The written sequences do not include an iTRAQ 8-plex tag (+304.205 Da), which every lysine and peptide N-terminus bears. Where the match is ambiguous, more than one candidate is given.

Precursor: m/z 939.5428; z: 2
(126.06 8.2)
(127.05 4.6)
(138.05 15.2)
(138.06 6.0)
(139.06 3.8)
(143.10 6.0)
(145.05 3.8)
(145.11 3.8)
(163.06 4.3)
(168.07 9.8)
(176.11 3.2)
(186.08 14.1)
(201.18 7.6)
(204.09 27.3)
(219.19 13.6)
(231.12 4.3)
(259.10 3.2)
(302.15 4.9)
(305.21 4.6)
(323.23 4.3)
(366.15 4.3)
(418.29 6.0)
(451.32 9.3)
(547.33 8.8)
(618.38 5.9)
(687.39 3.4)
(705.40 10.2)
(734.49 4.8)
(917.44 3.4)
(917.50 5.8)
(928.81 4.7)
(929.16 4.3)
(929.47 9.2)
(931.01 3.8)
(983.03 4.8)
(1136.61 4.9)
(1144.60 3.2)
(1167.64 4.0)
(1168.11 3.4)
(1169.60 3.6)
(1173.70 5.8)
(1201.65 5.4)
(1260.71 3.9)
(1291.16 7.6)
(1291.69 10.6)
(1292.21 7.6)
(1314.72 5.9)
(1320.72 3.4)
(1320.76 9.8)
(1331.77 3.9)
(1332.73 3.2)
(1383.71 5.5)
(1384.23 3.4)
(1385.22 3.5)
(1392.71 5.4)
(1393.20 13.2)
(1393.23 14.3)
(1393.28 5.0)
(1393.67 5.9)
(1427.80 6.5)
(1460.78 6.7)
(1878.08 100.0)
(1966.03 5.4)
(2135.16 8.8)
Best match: LEASPDNIGILK
Probability correct: 99%
Bond coverage: 9 of 11
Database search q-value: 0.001
Protein match: Thioredoxin-like protein Clot (Ahy_A07g036163, A0A444Y1T0)
Residues: 61-72
Order taken from the database: P5-D6, N7-I8
Fragment assignments:
mz,ion
418.29,b1
451.32,y1
547.33,b2
618.38,b3
687.39,b4-H2O
705.40,b4
734.49,y4
917.50,b6
1144.60,b8
1173.70,y8
1201.65,b9
1314.72,b10
1331.77,y10
1427.80,b11

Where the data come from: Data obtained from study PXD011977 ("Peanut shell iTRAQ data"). Species: Arachis hypogaea. The sample: run type: fraction series; material: shell; extract: high-pH reversed-phase peptide fraction; itraq channels: mixed treatment conditions. The proteins were cleaved with trypsin. Instrument: TripleTOF 5600.